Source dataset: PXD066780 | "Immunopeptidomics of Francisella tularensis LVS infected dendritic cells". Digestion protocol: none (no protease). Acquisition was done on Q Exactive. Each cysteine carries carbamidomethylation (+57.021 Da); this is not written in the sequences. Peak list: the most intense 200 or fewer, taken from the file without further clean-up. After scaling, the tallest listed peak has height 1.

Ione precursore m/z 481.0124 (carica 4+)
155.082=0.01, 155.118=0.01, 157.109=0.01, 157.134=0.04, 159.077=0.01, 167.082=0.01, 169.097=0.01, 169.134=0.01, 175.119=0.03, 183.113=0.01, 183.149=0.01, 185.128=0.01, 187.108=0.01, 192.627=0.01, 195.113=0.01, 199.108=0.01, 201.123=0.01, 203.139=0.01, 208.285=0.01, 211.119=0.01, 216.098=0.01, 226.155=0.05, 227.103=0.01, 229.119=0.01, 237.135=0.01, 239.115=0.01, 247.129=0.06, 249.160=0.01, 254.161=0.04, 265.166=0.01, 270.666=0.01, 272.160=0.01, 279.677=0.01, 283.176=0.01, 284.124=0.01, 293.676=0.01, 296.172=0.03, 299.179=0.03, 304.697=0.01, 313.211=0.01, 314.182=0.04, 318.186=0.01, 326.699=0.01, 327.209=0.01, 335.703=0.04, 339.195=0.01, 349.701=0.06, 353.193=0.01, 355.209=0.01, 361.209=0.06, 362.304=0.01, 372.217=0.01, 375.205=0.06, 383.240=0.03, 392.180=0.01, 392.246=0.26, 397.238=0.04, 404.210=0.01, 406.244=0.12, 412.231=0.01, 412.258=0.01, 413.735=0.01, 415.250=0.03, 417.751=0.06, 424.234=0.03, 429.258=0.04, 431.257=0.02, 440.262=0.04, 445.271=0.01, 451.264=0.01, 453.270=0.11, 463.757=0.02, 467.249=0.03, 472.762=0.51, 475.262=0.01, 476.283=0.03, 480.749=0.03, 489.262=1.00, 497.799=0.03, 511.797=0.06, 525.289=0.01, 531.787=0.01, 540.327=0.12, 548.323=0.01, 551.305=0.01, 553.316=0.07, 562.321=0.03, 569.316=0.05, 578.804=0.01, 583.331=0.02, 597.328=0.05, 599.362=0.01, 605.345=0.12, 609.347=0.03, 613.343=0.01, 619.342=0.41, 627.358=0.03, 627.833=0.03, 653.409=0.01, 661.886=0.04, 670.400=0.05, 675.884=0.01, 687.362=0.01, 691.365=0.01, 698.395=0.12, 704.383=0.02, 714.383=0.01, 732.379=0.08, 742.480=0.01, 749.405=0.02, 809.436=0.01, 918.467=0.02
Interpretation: RRATTYIDPRTGKSALD (good, 90%)
Formula: C81H137N27O27
Calculated mass: 1920.0177 Da
Precursor error: +1.4 ppm
Explained intensity: 44%
Backbone bonds with an ion: 8 of 16
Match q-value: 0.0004
Neutral mass: 1920.020 Da
Order taken from the database: I7-D8, T11-A15, L16-D17
Assigned peaks:
ion	m/z
y2	247.13
y7	691.37
y8(2+)	424.23
y9(2+)	472.76
b2	313.21
b2(2+)	157.11
b3(2+)	192.63
b5(2+)	293.68
b6	749.41
b6(2+)	375.21
b8(2+)	489.26
y2-H2O	229.12
y9-H2O(2+)	463.76
b5-NH3	569.32
b6-NH3	732.38
internal-AL-CO	157.13
internal-TG	159.08
internal-AL	185.13
internal-PR	254.16
internal-SAL	272.16
internal-PRT	355.21
internal-YID	392.18
internal-PRTG	412.23
internal-PRTGK	540.33
internal-PRTGKS	627.36